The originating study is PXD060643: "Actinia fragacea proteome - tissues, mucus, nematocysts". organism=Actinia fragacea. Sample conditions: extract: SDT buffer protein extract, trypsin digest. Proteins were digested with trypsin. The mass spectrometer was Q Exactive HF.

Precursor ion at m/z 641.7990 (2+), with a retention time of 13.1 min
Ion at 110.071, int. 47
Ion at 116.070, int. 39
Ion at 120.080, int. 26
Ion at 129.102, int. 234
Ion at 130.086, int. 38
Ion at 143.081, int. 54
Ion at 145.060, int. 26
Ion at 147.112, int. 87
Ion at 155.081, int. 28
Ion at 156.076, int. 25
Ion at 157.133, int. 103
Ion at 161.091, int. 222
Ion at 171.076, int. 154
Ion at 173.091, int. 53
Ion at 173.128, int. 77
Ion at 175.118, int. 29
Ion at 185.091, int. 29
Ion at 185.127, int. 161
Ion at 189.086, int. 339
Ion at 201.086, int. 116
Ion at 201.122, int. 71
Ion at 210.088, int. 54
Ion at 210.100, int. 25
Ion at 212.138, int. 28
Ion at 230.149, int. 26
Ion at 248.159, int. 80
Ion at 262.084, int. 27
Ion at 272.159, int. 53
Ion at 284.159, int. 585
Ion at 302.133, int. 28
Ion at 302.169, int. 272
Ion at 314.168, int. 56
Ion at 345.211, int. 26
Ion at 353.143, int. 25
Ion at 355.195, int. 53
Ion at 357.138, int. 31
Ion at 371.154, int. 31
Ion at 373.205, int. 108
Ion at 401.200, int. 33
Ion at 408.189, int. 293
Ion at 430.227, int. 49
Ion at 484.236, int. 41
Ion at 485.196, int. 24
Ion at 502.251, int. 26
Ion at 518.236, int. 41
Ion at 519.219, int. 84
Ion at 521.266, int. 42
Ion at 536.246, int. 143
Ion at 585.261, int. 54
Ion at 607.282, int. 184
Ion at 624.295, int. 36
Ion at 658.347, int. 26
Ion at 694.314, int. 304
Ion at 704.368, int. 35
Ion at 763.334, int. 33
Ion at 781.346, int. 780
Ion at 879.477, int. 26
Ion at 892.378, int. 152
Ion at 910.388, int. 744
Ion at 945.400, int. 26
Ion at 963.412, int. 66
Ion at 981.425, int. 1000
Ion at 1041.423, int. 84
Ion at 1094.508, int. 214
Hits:
1. TSLAESSAQC[+57.0215]TK	99%
Modifications: carbamidomethylation on C10; Elemental formula: C50H87N15O22S; Precursor error: -2.8 ppm; Matched intensity: 88%; Bonds covered: 10 of 11; From protein: Sushi, von Willebrand factor type A, EGF and pentraxin domain-containing protein 1-like (LOC116291843, A0A6P8HQJ2); Position in protein: 830-841; Measured neutral mass: 1281.583 Da; Specificity: one end was not made by the enzyme
Labelled peaks:
147.112 y(1)
248.159 y(2)
408.189 y(3)
536.246 y(4)
607.282 y(5)
694.314 y(6)
781.346 y(7)
910.388 y(8)
981.425 y(9)
1094.508 y(10)
189.086 b(2)
302.169 b(3)
373.205 b(4)
502.251 b(5)
129.102 y(1)-H2O
130.086 y(1)-NH3
230.149 y(2)-H2O
518.236 y(4)-H2O
519.219 y(4)-NH3
763.334 y(7)-H2O
892.378 y(8)-H2O
963.412 y(9)-H2O
171.076 b(2)-H2O
284.159 b(3)-H2O
355.195 b(4)-H2O
484.236 b(5)-H2O
161.091 a(2)
345.211 a(4)
157.133 internal LA-CO
173.091 internal AE-CO
173.128 internal SL-CO
185.127 internal LA
201.086 internal AE
201.122 internal SL
262.084 internal C[+57.0215]T
272.159 internal SLA
314.168 internal LAE
401.200 internal SLAE